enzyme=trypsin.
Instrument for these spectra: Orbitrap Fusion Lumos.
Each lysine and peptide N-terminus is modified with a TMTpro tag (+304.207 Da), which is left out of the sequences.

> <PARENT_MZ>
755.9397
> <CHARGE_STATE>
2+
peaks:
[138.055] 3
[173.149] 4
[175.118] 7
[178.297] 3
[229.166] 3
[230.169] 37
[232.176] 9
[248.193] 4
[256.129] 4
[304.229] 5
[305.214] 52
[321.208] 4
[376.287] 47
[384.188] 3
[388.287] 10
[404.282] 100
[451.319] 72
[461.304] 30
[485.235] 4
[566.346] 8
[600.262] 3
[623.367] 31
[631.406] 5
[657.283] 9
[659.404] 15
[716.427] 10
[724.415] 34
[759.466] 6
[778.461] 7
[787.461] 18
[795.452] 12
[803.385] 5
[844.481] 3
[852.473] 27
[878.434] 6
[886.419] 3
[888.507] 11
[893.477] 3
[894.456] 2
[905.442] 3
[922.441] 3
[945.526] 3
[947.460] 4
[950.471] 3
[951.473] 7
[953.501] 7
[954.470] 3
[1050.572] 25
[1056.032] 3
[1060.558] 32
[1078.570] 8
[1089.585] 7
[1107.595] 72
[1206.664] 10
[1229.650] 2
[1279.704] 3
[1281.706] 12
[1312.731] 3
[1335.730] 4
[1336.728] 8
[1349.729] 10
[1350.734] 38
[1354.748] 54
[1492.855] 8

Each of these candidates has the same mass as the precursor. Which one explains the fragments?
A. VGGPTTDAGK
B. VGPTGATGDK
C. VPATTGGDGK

Pick B, VGPTGATGDK.

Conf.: firm
Marked peaks: 256.129 internal-GPT; 305.214 whole tag; 376.287 a1; 404.282 b1; 451.319 y1; 461.304 b2; 485.235 internal-PTGATG; 566.346 y2; 623.367 y3; 631.406 a4; 659.404 b4; 716.427 b5; 724.415 y4; 759.466 a6; 787.461 b6; 795.452 y5; 852.473 y6; 888.507 b7; 945.526 b8; 1050.572 y8; 1060.558 b9; 1089.585 y9-18; 1107.595 y9